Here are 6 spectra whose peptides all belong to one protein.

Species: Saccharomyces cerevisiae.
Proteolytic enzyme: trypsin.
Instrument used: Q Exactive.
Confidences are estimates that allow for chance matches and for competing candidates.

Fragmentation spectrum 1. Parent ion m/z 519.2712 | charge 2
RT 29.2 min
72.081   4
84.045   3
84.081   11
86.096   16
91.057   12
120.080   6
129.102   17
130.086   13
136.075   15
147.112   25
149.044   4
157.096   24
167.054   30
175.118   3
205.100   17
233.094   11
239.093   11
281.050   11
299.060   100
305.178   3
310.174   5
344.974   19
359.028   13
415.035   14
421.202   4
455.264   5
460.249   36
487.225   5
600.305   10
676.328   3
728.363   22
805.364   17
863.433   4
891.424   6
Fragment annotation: 84.05 -> immonium E-H2O, 84.08 -> immonium K-NH3, 86.10 -> immonium L/I, 129.10 -> y1-H2O, 130.09 -> y1-NH3, 136.08 -> immonium Y, 147.11 -> y1, 310.17 -> y2, 421.20 -> y3-NH3, 487.23 -> b4, 600.31 -> b5, 728.36 -> b6, 863.43 -> a7, 891.42 -> b7
Possible peptides:
  NRSEIQYK (0.98)

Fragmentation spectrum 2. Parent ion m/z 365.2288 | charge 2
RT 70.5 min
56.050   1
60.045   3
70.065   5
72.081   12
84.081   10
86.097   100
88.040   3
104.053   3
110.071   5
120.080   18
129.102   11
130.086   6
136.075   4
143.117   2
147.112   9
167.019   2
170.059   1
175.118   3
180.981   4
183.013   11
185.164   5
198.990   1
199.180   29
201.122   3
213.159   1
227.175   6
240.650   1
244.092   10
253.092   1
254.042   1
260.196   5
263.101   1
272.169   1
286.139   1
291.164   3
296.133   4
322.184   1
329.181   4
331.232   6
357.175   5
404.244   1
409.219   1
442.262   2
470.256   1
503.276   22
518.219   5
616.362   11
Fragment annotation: 84.08 -> immonium K-NH3, 86.10 -> immonium L/I, 88.04 -> immonium D, 129.10 -> y1-H2O, 130.09 -> y1-NH3, 147.11 -> y1, 199.18 -> a2, 227.18 -> b2, 244.09 -> int GDA, 260.20 -> y2, 286.14 -> int LGD, 331.23 -> y3, 357.18 -> int LGDA, 442.26 -> a5, 470.26 -> b5, 503.28 -> y5, 616.36 -> y6
Possible peptides:
  LLGDALK (0.95)

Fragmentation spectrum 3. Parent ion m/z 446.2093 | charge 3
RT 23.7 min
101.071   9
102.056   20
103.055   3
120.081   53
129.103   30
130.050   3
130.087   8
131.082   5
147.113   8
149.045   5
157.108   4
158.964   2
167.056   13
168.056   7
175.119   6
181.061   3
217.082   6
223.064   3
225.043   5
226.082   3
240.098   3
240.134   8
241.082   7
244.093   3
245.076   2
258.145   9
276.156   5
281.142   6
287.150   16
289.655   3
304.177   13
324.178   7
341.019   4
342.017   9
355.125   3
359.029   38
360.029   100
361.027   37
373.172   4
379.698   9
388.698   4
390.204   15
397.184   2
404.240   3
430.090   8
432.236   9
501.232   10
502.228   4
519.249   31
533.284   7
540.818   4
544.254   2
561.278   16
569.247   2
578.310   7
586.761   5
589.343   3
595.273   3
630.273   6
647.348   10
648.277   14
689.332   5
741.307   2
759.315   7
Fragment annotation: 101.07 -> immonium Q, 102.06 -> immonium E, 120.08 -> immonium F, 129.10 -> y1-H2O, 130.09 -> y1-NH3, 147.11 -> y1, 258.15 -> y2-H2O, 276.16 -> y2, 281.14 -> b4(2+), 287.15 -> b2-NH3, 304.18 -> b2, 373.17 -> y3-NH3, 390.20 -> y3, 397.18 -> y9(3+), 404.24 -> a3, 432.24 -> b3, 501.23 -> y4-H2O, 533.28 -> a4, 544.25 -> b4-NH3, 561.28 -> b4, 595.27 -> y9(2+), 630.27 -> y5-H2O, 648.28 -> y5, 689.33 -> b5, 759.32 -> y6-NH3
Possible peptides:
  FRQEQEENEK (0.99)

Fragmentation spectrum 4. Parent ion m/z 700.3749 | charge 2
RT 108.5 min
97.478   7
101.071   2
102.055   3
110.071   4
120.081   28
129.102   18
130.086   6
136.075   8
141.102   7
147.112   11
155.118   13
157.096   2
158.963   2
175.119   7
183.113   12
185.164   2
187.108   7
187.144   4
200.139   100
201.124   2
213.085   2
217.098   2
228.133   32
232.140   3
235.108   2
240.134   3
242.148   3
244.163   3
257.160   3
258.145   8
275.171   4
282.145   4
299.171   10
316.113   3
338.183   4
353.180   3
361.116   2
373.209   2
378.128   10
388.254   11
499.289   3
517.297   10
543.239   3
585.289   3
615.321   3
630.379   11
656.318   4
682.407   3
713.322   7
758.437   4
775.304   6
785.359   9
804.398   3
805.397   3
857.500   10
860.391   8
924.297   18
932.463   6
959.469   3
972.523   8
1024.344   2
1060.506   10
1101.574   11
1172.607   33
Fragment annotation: 101.07 -> immonium Q, 102.06 -> immonium E, 129.10 -> y1-H2O, 130.09 -> y1-NH3, 147.11 -> y1, 200.14 -> a2, 228.13 -> b2, 242.15 -> int QL, 257.16 -> y2-H2O, 258.15 -> y2-NH3, 275.17 -> y2, 282.15 -> b3-NH3, 299.17 -> b3, 316.11 -> int AED, 388.25 -> y3, 499.29 -> y4-H2O, 517.30 -> y4, 543.24 -> b5, 630.38 -> y5, 758.44 -> y6, 857.50 -> y7, 972.52 -> y8, 1101.57 -> y9, 1172.61 -> y10
Possible peptides:
  NIAEDVQLEIQK (0.99)

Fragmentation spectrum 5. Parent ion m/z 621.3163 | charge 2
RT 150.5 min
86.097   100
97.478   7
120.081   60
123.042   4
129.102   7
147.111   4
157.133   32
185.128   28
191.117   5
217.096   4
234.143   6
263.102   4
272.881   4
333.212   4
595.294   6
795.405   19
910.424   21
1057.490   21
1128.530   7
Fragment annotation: 86.10 -> immonium L/I, 120.08 -> immonium F, 129.10 -> y1-H2O, 147.11 -> y1, 157.13 -> a2, 185.13 -> b2, 234.14 -> y2, 263.10 -> int FD, 333.21 -> y3, 595.29 -> y5, 795.41 -> y7, 910.42 -> y8, 1057.49 -> y9, 1128.53 -> y10
Possible peptides:
  LAFDSLC(+45.99)LVSK (0.99)

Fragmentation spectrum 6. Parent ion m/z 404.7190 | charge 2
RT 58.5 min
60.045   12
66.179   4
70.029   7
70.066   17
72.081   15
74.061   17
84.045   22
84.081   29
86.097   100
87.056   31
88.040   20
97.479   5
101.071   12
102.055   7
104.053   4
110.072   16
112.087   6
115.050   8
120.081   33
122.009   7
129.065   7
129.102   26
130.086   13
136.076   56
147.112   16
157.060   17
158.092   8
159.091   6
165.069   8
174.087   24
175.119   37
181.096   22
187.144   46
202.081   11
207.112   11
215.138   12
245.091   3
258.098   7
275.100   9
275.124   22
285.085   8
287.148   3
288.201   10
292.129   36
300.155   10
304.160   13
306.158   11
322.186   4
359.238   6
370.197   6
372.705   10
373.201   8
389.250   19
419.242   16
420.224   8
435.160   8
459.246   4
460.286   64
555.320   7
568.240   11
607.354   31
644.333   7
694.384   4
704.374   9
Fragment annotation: 60.05 -> immonium S, 74.06 -> immonium T, 86.10 -> immonium L/I, 87.06 -> a1, 112.09 -> immonium R-NH3, 120.08 -> immonium F, 158.09 -> y1-NH3, 174.09 -> a2, 175.12 -> y1, 202.08 -> b2, 288.20 -> y2, 389.25 -> y3, 460.29 -> y4, 607.35 -> y5, 694.38 -> y6
Possible peptides:
  NSFATLR (0.99)

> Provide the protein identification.
Midasin (MDN1, Q12019).